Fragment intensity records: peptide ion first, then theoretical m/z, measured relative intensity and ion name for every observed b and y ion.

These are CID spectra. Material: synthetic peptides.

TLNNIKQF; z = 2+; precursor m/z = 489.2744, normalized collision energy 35
-----
m/z:166.086 | I:28 | id:y1
m/z:215.139 | I:35 | id:b2
m/z:268.166 | I:1 | id:y4^2
m/z:294.145 | I:15 | id:y2
m/z:325.187 | I:3 | id:y5^2
m/z:329.182 | I:5 | id:b3
m/z:382.208 | I:11 | id:y6^2
m/z:406.735 | I:25 | id:b7^2
m/z:422.240 | I:44 | id:y3
m/z:438.751 | I:5 | id:y7^2
m/z:443.225 | I:9 | id:b4
m/z:535.324 | I:11 | id:y4
m/z:556.309 | I:36 | id:b5
m/z:649.367 | I:17 | id:y5
m/z:684.404 | I:21 | id:b6
m/z:763.410 | I:100 | id:y6
m/z:812.462 | I:53 | id:b7
m/z:876.494 | I:1 | id:y7
-----

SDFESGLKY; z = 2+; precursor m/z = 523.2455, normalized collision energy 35
-----
m/z:182.081 | I:55 | id:y1
m/z:203.066 | I:24 | id:b2
m/z:284.160 | I:1 | id:y5^2
m/z:310.176 | I:50 | id:y2
m/z:350.135 | I:15 | id:b3
m/z:422.216 | I:32 | id:y7^2
m/z:423.260 | I:20 | id:y3
m/z:432.709 | I:30 | id:b8^2
m/z:479.177 | I:26 | id:b4
m/z:480.282 | I:30 | id:y4
m/z:566.209 | I:11 | id:b5
m/z:567.314 | I:56 | id:y5
m/z:623.231 | I:6 | id:b6
m/z:696.356 | I:36 | id:y6
m/z:736.315 | I:94 | id:b7
m/z:843.425 | I:73 | id:y7
m/z:864.410 | I:100 | id:b8
m/z:958.452 | I:2 | id:y8
-----

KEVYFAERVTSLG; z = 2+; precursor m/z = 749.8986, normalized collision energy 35
-----
m/z:258.145 | I:6 | id:b2
m/z:276.155 | I:2 | id:y3
m/z:357.213 | I:9 | id:b3
m/z:377.203 | I:2 | id:y4
m/z:381.211 | I:1 | id:y7^2
m/z:434.216 | I:1 | id:b7^2
m/z:476.271 | I:2 | id:y5
m/z:490.264 | I:1 | id:y9^2
m/z:512.267 | I:4 | id:b8^2
m/z:520.277 | I:10 | id:b4
m/z:561.801 | I:6 | id:b9^2
m/z:612.325 | I:28 | id:b10^2
m/z:621.330 | I:1 | id:y11^2
m/z:632.373 | I:18 | id:y6
m/z:655.841 | I:43 | id:b11^2
m/z:667.345 | I:15 | id:b5
m/z:685.851 | I:4 | id:y12^2
m/z:712.383 | I:100 | id:b12^2
m/z:738.382 | I:6 | id:b6
m/z:761.415 | I:15 | id:y7
m/z:832.452 | I:38 | id:y8
m/z:867.425 | I:11 | id:b7
m/z:979.521 | I:50 | id:y9
m/z:1023.526 | I:8 | id:b8
m/z:1122.594 | I:15 | id:b9
m/z:1142.584 | I:44 | id:y10
m/z:1223.642 | I:8 | id:b10
m/z:1241.652 | I:36 | id:y11
m/z:1310.674 | I:1 | id:b11
m/z:1370.695 | I:28 | id:y12
-----

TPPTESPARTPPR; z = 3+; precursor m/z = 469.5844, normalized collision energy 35
-----
m/z:175.119 | I:1 | id:y1
m/z:185.116 | I:1 | id:y3^2
m/z:199.108 | I:6 | id:b2
m/z:235.640 | I:1 | id:y4^2
m/z:296.160 | I:1 | id:b3
m/z:313.690 | I:1 | id:y5^2
m/z:349.209 | I:1 | id:y6^2
m/z:369.224 | I:1 | id:y3
m/z:397.208 | I:1 | id:b4
m/z:397.735 | I:1 | id:y7^2
m/z:441.251 | I:3 | id:y8^2
m/z:470.272 | I:1 | id:y4
m/z:505.773 | I:2 | id:y9^2
m/z:519.764 | I:1 | id:b10^2
m/z:526.251 | I:1 | id:b5
m/z:556.296 | I:3 | id:y10^2
m/z:604.823 | I:100 | id:y11^2
m/z:613.283 | I:1 | id:b6
m/z:616.817 | I:1 | id:b12^2
m/z:626.373 | I:1 | id:y5
m/z:653.349 | I:1 | id:y12^2
m/z:697.410 | I:1 | id:y6
m/z:710.336 | I:1 | id:b7
m/z:781.373 | I:1 | id:b8
m/z:794.463 | I:1 | id:y7
-----